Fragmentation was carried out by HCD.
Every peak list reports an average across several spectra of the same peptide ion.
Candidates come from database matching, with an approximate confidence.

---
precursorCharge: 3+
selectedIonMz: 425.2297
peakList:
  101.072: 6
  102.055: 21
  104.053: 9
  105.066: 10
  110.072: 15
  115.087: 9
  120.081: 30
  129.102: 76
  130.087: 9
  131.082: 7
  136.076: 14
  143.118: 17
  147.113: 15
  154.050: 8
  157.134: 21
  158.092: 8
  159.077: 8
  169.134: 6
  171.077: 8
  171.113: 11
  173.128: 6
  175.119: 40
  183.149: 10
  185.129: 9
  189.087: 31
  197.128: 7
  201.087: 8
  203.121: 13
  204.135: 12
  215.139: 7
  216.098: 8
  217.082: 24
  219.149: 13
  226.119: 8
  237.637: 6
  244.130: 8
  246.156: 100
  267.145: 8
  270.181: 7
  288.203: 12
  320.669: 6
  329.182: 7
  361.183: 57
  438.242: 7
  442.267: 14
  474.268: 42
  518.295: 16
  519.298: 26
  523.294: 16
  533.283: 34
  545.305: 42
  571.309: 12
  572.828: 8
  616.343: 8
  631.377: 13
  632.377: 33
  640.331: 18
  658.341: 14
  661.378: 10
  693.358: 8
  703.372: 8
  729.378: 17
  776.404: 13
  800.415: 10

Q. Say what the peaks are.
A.
175.119 y1
246.156 y2
361.183 y3
474.268 y4
237.637 y4^2
545.305 y5
616.343 y6
703.372 y7
329.182 b3
442.267 b4
571.309 b5
658.341 b6
729.378 b7
800.415 b8
158.092 y1-NH3
640.331 b6-H2O
320.669 b6-H2O^2
102.055 immonium E

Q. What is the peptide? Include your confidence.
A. KAELESAALN[Deamidated]AR
Assignment confidence: very high

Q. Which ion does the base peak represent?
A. m/z 246.156 corresponds to y2, i.e. the last 2 residues (AR), charge 1+.